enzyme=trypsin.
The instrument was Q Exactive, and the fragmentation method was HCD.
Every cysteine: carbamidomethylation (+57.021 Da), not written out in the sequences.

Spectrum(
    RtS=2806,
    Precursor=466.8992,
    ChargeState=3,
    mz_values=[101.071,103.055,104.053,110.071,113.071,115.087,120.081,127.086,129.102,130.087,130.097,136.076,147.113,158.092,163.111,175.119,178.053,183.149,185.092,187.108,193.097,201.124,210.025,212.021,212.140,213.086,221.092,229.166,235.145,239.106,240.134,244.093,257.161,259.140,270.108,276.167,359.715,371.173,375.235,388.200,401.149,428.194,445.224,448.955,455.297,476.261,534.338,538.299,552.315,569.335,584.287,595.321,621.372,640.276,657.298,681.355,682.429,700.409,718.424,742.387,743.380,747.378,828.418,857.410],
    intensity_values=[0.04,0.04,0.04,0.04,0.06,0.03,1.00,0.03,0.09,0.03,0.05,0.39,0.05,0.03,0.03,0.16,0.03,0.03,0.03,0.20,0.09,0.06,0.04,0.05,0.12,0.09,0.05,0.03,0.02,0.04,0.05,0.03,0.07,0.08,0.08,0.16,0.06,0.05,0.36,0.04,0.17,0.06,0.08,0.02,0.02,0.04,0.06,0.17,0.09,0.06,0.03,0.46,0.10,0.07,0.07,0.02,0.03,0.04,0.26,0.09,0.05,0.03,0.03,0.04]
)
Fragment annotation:
ion	m/z
y1	175.119
y2	276.167
y3	375.235
y4	538.299
y5	595.321
y6	742.387
y7	857.410
b2	257.161
b3	388.200
b4	445.224
b6	657.298
y1-NH3	158.092
y2-NH3	259.140
b2-NH3	240.134
b2-H2O(2+)	120.081
b3-NH3	371.173
b4-NH3	428.194
b6-NH3	640.276
a1	130.097
a2	229.166
PD-CO internal	185.092
GY-CO internal	193.097
VT internal	201.124
PD internal	213.086
GY internal	221.092
GPD internal	270.108
MGPD internal	401.149
imm. M	104.053
imm. Y	136.076
Possible peptides:
- R(+0.98)VMGPDFGYVTR [0.90]
Elemental formula: C62H95N17O18S; Monoisotopic mass: 1397.6762 Da; Bond coverage: 10 of 11; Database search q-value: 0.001; Precursor neutral mass: 1397.676 Da